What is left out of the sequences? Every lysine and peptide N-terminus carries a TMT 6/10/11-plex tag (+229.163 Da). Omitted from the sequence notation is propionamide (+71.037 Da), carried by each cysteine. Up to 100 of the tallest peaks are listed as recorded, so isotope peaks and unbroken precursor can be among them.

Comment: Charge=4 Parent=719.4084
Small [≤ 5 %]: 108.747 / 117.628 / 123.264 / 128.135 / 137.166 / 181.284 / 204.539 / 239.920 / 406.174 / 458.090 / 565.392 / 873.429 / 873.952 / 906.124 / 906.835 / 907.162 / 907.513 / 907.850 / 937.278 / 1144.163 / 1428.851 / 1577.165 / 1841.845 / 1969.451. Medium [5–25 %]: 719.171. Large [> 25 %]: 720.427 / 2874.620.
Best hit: ACALSIAESCRPGDKVPSIK, tentative, 60%
Measured neutral mass: 2873.604 Da
Fragment matches:
- reporter ion, 128.135
- y6++, 565.392
- b14++, 873.429
- precursor, 2874.620

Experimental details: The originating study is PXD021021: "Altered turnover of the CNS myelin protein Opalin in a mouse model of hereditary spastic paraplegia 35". Source species: Mus musculus. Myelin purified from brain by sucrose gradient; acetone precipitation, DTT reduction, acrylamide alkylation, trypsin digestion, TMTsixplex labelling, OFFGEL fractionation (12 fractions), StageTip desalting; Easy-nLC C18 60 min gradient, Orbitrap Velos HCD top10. The protease here was trypsin. Source instrument: LTQ Orbitrap Velos. The peak lists were processed by MaxQuant, which moves fragments of known charge to their 1+ m/z.